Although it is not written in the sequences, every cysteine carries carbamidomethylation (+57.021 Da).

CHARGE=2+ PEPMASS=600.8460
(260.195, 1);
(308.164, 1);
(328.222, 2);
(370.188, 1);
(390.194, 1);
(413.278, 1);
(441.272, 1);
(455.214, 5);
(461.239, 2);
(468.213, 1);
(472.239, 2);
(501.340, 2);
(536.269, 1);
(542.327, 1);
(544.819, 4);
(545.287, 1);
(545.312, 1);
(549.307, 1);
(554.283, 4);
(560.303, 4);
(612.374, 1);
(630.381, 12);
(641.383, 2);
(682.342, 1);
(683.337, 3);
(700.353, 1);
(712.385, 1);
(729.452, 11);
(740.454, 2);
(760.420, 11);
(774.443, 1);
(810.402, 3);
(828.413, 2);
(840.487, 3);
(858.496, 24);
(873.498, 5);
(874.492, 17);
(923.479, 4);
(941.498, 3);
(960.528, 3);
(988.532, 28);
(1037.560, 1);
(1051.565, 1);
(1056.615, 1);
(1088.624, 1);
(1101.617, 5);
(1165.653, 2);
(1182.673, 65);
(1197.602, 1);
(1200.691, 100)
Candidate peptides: {"QK[+86.0368]EVEQLIK": "85%"}
PTMs: hydroxyisobutyrylation on K2; Theoretical neutral mass: 1199.6762 Da; Bonds covered: 6 of 8; Order taken from the database: Q1-K2, I8-K9
Explained peaks:
m/z 260.195: y2
m/z 455.214: b3-NH3
m/z 472.239: b3
m/z 501.340: y4
m/z 554.283: b4-NH3
m/z 612.374: y5-H2O
m/z 630.381: y5
m/z 682.342: b5-H2O
m/z 700.353: b5
m/z 729.452: y6
m/z 810.402: b6-H2O
m/z 828.413: b6
m/z 840.487: y7-H2O
m/z 858.496: y7
m/z 923.479: b7-H2O
m/z 941.498: b7
m/z 1037.560: b8-NH3
m/z 1200.691: parent

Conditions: Sample source (organism): Mus musculus. Sample details: material: kidney. The protein sample was treated with trypsin for digestion. The instrument was timsTOF Pro. These are deconvoluted peaks, so an ion of higher charge, the precursor included, can appear at its 1+ m/z.